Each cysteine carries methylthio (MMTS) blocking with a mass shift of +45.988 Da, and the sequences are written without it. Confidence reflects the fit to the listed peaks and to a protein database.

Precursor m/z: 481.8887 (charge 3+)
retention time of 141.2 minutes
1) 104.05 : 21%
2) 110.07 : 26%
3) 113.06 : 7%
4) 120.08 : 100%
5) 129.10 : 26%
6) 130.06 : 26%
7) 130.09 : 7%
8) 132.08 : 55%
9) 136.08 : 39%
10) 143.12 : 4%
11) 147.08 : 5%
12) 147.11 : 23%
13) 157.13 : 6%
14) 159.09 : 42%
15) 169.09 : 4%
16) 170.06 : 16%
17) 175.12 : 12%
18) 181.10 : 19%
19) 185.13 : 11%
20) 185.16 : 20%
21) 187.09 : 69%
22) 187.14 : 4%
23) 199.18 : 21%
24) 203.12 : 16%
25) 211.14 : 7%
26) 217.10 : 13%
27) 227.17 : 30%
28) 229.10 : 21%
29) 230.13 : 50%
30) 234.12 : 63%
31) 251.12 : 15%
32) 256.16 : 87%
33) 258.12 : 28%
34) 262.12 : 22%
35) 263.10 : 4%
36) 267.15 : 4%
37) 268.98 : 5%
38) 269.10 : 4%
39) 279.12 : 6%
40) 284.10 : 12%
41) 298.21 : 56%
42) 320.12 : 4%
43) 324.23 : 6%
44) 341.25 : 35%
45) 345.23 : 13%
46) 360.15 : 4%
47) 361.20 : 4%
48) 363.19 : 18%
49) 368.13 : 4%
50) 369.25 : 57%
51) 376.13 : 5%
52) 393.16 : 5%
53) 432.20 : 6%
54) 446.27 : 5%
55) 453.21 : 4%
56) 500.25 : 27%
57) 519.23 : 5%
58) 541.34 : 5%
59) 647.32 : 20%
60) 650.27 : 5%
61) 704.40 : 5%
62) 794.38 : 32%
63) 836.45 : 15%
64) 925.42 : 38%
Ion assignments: [(147.11, "y1 +K"), (363.19, "y3 +SE"), (500.25, "y4 +H"), (647.32, "y5 +F"), (794.38, "y6 +F"), (925.42, "y7 +M"), (258.12, "b2 +AW"), (519.23, "b4 +NF"), (650.27, "b5 +M"), (129.10, "y1-H2O"), (130.09, "y1-NH3"), (230.13, "a2"), (393.16, "internal-NFM"), (432.20, "internal-FFH"), (104.05, "imm M"), (110.07, "imm H"), (120.08, "imm F"), (159.09, "imm W")]
Candidate peptides:
#1 AWNFMFFHSEK - 99%
Calculated mass: 1442.6441 Da
Bonds covered: 7 of 10
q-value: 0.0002
Source protein: Ceramide-binding protein SVF1 (SVF1, Q05515)
Position in protein: 278-288
Species: Saccharomyces cerevisiae
Residues whose order the peaks leave open: A1-W2, N3-F4, S9-E10

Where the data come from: Organism(s): Saccharomyces cerevisiae. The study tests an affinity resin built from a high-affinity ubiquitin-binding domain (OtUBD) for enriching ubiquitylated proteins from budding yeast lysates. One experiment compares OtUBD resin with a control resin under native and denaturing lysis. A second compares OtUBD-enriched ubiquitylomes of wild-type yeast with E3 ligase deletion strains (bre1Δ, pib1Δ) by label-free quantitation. Experimental condition: material: whole cell lysate, affinity pulldown eluate; medium: YPD; time: mid-exponential phase. The protease here was trypsin. Mass spectrometer used: Q Exactive.